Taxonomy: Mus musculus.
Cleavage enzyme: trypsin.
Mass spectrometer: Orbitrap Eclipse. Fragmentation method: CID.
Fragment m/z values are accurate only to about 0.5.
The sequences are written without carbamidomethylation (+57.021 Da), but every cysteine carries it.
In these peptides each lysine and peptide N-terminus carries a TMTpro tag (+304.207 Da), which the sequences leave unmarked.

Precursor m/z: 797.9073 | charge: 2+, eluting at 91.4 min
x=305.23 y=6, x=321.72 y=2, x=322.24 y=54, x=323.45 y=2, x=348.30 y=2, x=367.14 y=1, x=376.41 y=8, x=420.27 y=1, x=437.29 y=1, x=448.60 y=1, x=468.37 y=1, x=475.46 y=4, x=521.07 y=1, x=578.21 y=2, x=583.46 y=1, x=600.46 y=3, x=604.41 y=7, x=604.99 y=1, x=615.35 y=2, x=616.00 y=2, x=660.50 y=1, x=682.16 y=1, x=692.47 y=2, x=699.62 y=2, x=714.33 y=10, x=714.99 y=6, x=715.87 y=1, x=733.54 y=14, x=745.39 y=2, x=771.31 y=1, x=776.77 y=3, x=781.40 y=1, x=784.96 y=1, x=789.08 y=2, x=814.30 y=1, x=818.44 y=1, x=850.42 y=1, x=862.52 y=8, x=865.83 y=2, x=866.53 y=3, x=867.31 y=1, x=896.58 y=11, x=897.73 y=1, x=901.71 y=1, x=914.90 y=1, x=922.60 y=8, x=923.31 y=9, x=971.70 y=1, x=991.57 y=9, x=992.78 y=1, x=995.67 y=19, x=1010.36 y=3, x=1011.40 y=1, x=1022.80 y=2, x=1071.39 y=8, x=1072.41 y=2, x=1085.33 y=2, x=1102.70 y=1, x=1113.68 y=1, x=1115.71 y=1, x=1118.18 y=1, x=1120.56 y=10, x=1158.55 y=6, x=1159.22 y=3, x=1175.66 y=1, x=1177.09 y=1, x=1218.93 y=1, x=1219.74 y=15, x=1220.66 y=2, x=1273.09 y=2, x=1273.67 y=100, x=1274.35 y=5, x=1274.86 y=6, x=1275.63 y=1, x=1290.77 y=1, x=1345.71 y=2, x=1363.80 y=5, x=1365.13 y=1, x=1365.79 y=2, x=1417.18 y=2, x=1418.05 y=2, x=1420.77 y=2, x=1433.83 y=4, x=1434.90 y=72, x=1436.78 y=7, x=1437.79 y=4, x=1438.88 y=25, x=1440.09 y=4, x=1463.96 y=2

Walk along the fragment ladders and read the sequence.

The precursor's neutral mass is 1593.800 Da, given m/z 797.9073 and charge 2+.

From a start of water plus a proton (19.018), the y ions read from the C-terminal end:
y2 322.24: +303.22 = perhaps F + R, or M(+15.99) + R (order unknown)
y4 600.46: +278.22 = perhaps D + Y, or F + M, or M + M(+15.99) (order unknown)
y6 862.52: +262.06 = perhaps D + F, or D + M(+15.99), or M + M, or V + Y (order unknown)
y7 991.57: +129.05 = E
y8 1120.56: +128.99 = E
y9 1219.74: +99.18 = V
Between the last y ion and the whole peptide (MH+): 375.07 = A with the terminal +304.21

b ladder, starting at 1.007 for a proton, read from the N-terminus:
b1 376.41: +375.40 = A with the terminal +304.21
b2 475.46: +99.05 = V
b3 604.41: +128.95 = E
b4 733.54: +129.13 = E
b5 896.58: +163.04 = Y
b6 995.67: +99.09 = V
b8 1273.67: +278.00 = perhaps D + Y, or F + M, or M + M(+15.99) (order unknown)
b9 1420.77: +147.10 = F
From the end of the b ladder to the whole peptide (MH+, less water): 156.03 = R

These steps get as far as AVEEYV{278.00}FR, leaving the gaps open.

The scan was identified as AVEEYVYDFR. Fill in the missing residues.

- YD: calculated 278.090, observed 278.00
Calculated mass 1593.800 Da; observed 1593.800 Da.

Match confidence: 0.99
Peak identities:
1273.67 → b8
322.24 → y2
995.67 → b6
1219.74 → y9
733.54 → b4
896.58 → b5
1120.56 → y8
991.57 → y7
862.52 → y6
376.41 → b1
604.41 → b3
305.23 → y2-NH3
475.46 → b2
600.46 → y4
789.08 → prec-H2O²⁺
1420.77 → b9
1220.66 → y9 M+1
897.73 → b5 M+1